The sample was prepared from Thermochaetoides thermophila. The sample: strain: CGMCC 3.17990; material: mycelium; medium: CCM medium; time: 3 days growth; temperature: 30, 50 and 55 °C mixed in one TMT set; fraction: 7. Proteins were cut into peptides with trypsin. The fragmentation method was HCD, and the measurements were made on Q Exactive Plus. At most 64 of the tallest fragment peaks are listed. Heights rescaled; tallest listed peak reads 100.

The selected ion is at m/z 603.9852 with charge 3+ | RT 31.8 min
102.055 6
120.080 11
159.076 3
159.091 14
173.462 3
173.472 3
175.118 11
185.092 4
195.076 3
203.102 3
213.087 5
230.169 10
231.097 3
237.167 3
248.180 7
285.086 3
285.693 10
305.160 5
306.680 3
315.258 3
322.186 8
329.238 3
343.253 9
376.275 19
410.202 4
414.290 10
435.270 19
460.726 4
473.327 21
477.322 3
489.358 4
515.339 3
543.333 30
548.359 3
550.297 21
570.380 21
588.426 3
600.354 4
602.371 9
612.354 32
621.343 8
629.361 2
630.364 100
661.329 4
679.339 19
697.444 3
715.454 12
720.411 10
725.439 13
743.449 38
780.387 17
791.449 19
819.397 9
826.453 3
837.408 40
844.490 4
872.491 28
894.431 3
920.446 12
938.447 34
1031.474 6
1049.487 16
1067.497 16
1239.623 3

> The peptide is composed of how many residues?
14 amino acid residues.

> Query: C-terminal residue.
That is arginine (R).

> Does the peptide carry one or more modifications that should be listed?
Affirmative: a TMT 6/10/11-plex tag on the N-terminus.

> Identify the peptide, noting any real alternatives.
1) (tmt)-IAESIETGTEDIFR	0.99

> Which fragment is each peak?
102.06 -> imm E, 120.08 -> imm F, 159.08 -> int. TG, 175.12 -> y_1, 203.10 -> int. ET-CO, 213.09 -> int. ET-H2O, 230.17 -> cleaved tag, 231.10 -> int. ET, 305.16 -> y_2-NH3, 315.26 -> a_1, 322.19 -> y_2, 343.25 -> b_1, 410.20 -> y_7-H2O 2+, 414.29 -> b_2, 435.27 -> y_3, 460.73 -> y_8-H2O 2+, 515.34 -> a_3, 543.33 -> b_3, 550.30 -> y_4, 602.37 -> a_4, 612.35 -> b_4-H2O, 630.36 -> b_4, 661.33 -> y_5-H2O, 679.34 -> y_5, 715.45 -> a_5, 725.44 -> b_5-H2O, 743.45 -> b_5, 780.39 -> y_6, 819.40 -> y_7-H2O, 837.41 -> y_7, 844.49 -> a_6, 872.49 -> b_6, 920.45 -> y_8-H2O, 938.45 -> y_8, 1049.49 -> y_9-H2O, 1067.50 -> y_9
Looks chimeric with: (tmt)-VYEVAFWDPPK(tmt) (3+, m/z 603.67): 376.28 -> y_1, 473.33 -> y_2, 570.38 -> y_3, 621.34 -> b_3, 720.41 -> b_4, 791.45 -> b_5, 1239.62 -> b_8